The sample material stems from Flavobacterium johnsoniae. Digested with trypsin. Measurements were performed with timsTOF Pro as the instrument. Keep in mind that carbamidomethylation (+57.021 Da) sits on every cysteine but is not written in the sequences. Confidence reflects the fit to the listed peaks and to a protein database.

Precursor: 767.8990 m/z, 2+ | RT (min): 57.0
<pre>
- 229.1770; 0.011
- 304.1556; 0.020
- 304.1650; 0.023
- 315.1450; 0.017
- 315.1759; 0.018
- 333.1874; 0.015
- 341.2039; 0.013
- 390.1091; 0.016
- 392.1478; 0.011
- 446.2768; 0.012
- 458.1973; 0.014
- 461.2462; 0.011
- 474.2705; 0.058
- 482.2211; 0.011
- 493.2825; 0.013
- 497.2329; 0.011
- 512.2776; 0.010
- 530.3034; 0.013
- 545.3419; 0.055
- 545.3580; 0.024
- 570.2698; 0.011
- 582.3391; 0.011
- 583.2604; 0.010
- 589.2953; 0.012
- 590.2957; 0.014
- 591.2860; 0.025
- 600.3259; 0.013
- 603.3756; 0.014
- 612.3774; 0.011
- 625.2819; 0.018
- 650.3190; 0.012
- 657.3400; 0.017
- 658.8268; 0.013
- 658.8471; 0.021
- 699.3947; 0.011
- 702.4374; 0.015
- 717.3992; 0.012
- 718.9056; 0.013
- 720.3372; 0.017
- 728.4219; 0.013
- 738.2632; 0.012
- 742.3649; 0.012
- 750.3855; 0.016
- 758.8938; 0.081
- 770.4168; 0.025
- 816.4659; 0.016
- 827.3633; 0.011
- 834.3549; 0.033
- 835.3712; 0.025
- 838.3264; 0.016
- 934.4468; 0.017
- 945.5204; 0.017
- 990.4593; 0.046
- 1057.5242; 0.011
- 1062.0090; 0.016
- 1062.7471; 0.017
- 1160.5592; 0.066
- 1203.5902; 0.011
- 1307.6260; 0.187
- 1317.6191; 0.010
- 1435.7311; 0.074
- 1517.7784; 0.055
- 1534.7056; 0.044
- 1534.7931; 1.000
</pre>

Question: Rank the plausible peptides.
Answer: VKFGIGVDEEQWK
Confidence in the match: 0.99
Next best: none

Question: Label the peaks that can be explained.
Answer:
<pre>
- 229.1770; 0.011 unknown
- 304.1556; 0.020 unknown
- 304.1650; 0.023 unknown
- 315.1450; 0.017 unknown
- 315.1759; 0.018 unknown
- 333.1874; 0.015 y2+
- 341.2039; 0.013 unknown
- 390.1091; 0.016 unknown
- 392.1478; 0.011 unknown
- 446.2768; 0.012 int KFGI
- 458.1973; 0.014 unknown
- 461.2462; 0.011 y3+
- 474.2705; 0.058 unknown
- 482.2211; 0.011 unknown
- 493.2825; 0.013 unknown
- 497.2329; 0.011 unknown
- 512.2776; 0.010 unknown
- 530.3034; 0.013 unknown
- 545.3419; 0.055 b5+
- 545.3580; 0.024 unknown
- 570.2698; 0.011 unknown
- 582.3391; 0.011 unknown
- 583.2604; 0.010 unknown
- 589.2953; 0.012 unknown
- 590.2957; 0.014 y4+
- 591.2860; 0.025 unknown
- 600.3259; 0.013 unknown
- 603.3756; 0.014 unknown
- 612.3774; 0.011 unknown
- 625.2819; 0.018 unknown
- 650.3190; 0.012 unknown
- 657.3400; 0.017 unknown
- 658.8268; 0.013 unknown
- 658.8471; 0.021 unknown
- 699.3947; 0.011 unknown
- 702.4374; 0.015 unknown
- 717.3992; 0.012 unknown
- 718.9056; 0.013 unknown
- 720.3372; 0.017 unknown
- 728.4219; 0.013 unknown
- 738.2632; 0.012 unknown
- 742.3649; 0.012 unknown
- 750.3855; 0.016 unknown
- 758.8938; 0.081 p-H2O++
- 770.4168; 0.025 unknown
- 816.4659; 0.016 b8+
- 827.3633; 0.011 unknown
- 834.3549; 0.033 y6+
- 835.3712; 0.025 unknown
- 838.3264; 0.016 unknown
- 934.4468; 0.017 unknown
- 945.5204; 0.017 b9+
- 990.4593; 0.046 y8+
- 1057.5242; 0.011 b10-NH3+
- 1062.0090; 0.016 unknown
- 1062.7471; 0.017 unknown
- 1160.5592; 0.066 y10+
- 1203.5902; 0.011 unknown
- 1307.6260; 0.187 y11+
- 1317.6191; 0.010 unknown
- 1435.7311; 0.074 y12+
- 1517.7784; 0.055 unknown
- 1534.7056; 0.044 unknown
- 1534.7931; 1.000 p+
</pre>

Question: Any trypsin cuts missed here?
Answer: No cut occurred after K2, so the count is 1.

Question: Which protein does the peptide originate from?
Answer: Copper-binding protein MbnP-like domain-containing protein (BKM63_01090, A0A1J7BYX6), residues 121 to 133; number of other genes with the same peptide: 1.